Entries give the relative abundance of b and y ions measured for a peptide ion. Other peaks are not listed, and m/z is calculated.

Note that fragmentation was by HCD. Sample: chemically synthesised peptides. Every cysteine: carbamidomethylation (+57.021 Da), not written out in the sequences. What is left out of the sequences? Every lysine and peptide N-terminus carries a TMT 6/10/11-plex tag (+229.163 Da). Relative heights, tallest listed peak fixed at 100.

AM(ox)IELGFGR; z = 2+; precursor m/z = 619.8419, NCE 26
175.119:40 <y1>
232.140:8 <y2>
301.207:34 <b1>
379.209:4 <y3>
436.230:10 <y4>
448.243:10 <b2>
549.314:100 <y5>
561.327:9 <b3>
678.357:11 <y6>
690.369:73 <b4>
791.441:22 <y7>
803.453:25 <b5>
860.475:35 <b6>
938.476:18 <y8>
1007.543:27 <b7>
1064.565:24 <b8>

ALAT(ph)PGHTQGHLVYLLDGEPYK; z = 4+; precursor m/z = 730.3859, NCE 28
318.700:68 <y3++>
376.276:28 <y1>
460.892:5 <b11+++>
479.241:2 <b7++>
498.587:18 <b12+++>
531.610:26 <b13+++>
539.339:16 <y2>
585.964:46 <b14+++>
623.659:21 <b15+++>
636.392:100 <y3>
661.354:7 <b16+++>
690.835:14 <b11++>
699.696:18 <b17+++>
700.376:10 <y16+++>
718.703:17 <b18+++>
719.383:9 <y17+++>
747.377:13 <b12++>
761.717:6 <b19+++>
765.434:4 <y4>
796.911:21 <b13++>
822.456:13 <y5>
878.443:13 <b14++>
934.985:11 <b15++>
937.483:11 <y6>
991.527:5 <b16++>
1049.040:3 <b17++>
1050.567:4 <y7>
1142.072:6 <b19++>

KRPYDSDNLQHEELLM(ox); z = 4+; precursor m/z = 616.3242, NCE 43
166.053:100 <y1>
279.137:12 <y2>
294.218:2 <b1++>
372.268:10 <b2++>
373.562:8 <b5+++>
402.573:1 <b6+++>
440.915:19 <b7+++>
478.930:24 <b8+++>
502.326:2 <b4++>
516.624:10 <b9+++>
559.310:13 <b10+++>
559.840:41 <b5++>
587.428:3 <b1>
603.356:2 <b6++>
604.997:6 <b11+++>
648.011:9 <b12+++>
660.869:63 <b7++>
691.025:4 <b13+++>
717.891:83 <b8++>
743.529:2 <b2>
774.433:35 <b9++>
838.462:63 <b10++>
1118.672:1 <b5>
1434.774:1 <b8>

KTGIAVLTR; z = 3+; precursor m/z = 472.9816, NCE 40
175.119:60 <y1>
276.167:5 <y2>
294.218:6 <b1++>
344.742:5 <b2++>
365.235:6 <y7++>
373.252:24 <b3++>
389.251:7 <y3>
429.794:43 <b4++>
465.313:100 <b5++>
488.319:7 <y4>
514.847:47 <b6++>
559.356:17 <y5>
571.389:9 <b7++>
587.428:1 <b1>
621.913:7 <b8++>
672.440:5 <y6>
729.462:11 <y7>
745.497:3 <b3>
830.509:18 <y8>
858.581:3 <b4>
929.618:8 <b5>
1028.687:3 <b6>